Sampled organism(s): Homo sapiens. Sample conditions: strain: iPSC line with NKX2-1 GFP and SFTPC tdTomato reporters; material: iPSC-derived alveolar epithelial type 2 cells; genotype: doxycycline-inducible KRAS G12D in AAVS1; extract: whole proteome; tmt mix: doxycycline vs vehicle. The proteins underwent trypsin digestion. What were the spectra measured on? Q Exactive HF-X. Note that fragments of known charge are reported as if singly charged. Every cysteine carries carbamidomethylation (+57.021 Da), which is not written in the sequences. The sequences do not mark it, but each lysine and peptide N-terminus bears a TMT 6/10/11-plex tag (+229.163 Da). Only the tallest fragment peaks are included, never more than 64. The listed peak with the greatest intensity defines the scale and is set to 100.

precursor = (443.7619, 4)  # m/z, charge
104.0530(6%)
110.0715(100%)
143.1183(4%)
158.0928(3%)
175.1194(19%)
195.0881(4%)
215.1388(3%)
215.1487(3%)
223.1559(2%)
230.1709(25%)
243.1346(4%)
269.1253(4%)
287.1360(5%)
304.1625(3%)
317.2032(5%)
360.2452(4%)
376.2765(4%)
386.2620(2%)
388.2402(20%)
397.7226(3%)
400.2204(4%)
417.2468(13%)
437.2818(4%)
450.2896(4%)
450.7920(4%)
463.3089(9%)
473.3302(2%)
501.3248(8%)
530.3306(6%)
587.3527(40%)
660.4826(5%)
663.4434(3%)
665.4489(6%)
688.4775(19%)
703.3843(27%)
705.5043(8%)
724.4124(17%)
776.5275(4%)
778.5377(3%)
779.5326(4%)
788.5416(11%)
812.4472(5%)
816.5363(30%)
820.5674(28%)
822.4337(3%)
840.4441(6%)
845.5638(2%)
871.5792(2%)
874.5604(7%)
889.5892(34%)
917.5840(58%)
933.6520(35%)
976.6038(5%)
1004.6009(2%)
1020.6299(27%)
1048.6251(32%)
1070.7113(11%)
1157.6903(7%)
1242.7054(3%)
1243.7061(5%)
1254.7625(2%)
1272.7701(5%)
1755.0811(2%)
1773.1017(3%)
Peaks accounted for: imm(M) 104.0530; imm(H) 110.0715; y1-NH3 158.0928; y1 175.1194; internal HG 195.0881; internal LE-CO 215.1388; whole tag 230.1709; internal LE 243.1346; y2-NH3 287.1360; y2 304.1625; y3-NH3 400.2204; y3 417.2468; b4-H2O++ 450.2896; b4-H2O++ isotope 450.7920; y4 530.3306; y5 587.3527; a2 660.4826; b2 688.4775; y6 724.4124; a3 788.5416; b3 816.5363; a4 889.5892; b4 917.5840; a5 1020.6299; b5 1048.6251; b7 1242.7054; b7 isotope 1243.7061
Top candidate: TKQTMHGILER, 0.99
Modified residues: only the fixed ones | Calculated monoisotopic mass: 1771.0180 Da | Source protein: Fructose-2,6-bisphosphatase TIGAR (TIGAR, Q9NQ88) | Position in protein: 62-72 | Order not fixed by the main ion series: T1-K2